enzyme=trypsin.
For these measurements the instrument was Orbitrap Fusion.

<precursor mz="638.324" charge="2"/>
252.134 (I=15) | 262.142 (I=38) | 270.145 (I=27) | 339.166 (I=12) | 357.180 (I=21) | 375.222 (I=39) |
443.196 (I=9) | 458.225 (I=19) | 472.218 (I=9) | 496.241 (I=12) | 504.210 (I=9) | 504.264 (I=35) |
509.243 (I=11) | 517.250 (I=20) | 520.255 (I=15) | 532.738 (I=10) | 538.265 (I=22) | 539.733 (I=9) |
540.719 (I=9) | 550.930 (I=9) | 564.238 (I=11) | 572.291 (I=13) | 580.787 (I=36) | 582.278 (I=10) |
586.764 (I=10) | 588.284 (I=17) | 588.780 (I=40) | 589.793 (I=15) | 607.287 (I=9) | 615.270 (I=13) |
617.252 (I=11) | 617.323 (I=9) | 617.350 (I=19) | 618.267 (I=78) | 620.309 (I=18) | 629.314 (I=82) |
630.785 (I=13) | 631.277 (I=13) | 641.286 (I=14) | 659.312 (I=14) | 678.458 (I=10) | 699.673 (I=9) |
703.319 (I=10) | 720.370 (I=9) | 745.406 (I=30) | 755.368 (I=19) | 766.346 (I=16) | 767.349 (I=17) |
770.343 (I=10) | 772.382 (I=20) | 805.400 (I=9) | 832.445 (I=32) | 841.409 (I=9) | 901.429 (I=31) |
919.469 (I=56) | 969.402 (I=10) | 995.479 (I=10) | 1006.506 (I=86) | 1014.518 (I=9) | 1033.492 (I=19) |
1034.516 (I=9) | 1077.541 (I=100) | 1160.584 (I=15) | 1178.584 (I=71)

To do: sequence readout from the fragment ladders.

The precursor ion at m/z 638.324 carries charge 2+, so its neutral mass is 1274.633 Da.

y series, C-terminal end first, starting from the mass of water plus a proton (19.018):
y2 262.142: +243.124 = a gap that may be D + K, or R + S (this step gives no order)
y3 375.222: +113.080 = L/I
y4 504.264: +129.042 = E
y5 617.350: +113.086 = L/I
y6 745.406: +128.056 = Q
y7 832.445: +87.039 = S
y8 919.469: +87.024 = S
y9 1006.506: +87.037 = S
y10 1077.541: +71.035 = A
y11 1178.584: +101.043 = T
Intact peptide (MH+) less the final y ion: 97.06 = P

With a proton (1.007) as the starting point, the b ladder from the N-terminus reads:
b(n) 270.145: +269.138 = a stretch of undetermined residues
b(n) 357.180: +87.035 = S
b(n) 659.312: +302.132 = a stretch of undetermined residues
b(n) 772.382: +113.070 = L/I
b(n) 901.429: +129.047 = E
b(n) 1014.518: +113.089 = L/I
From the final b ion to the whole peptide (MH+ minus water): 243.11 = a gap that may be D + K, or G + W (this step gives no order)

The steps fix PTASSSQLEL<243.124>, where a mass stands for residues that they leave open. L is written for L/I.

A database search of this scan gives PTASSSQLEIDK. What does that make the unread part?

DK weighs 243.122, for the gap of 243.124.
Its calculated mass is 1274.635 Da, and the precursor gives 1274.633.

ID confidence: 0.99
Annotated peaks:
mz,ion
1077.541,y(10)
1006.506,y(9)
629.314,precursor-H2O++
1178.584,y(11)
919.469,y(8)
375.222,y(3)
262.142,y(2)
580.787,y(11)-H2O++
504.264,y(4)
832.445,y(7)
901.429,b(9)
745.406,y(6)
270.145,b(3)
357.180,b(4)
772.382,b(8)
617.350,y(5)
755.368,b(8)-NH3
458.225,internal SQLE
252.134,b(3)-H2O
589.793,y(11)++
1160.584,y(11)-H2O
641.286,b(7)-H2O
659.312,b(7)
339.166,b(4)-H2O
1014.518,b(10)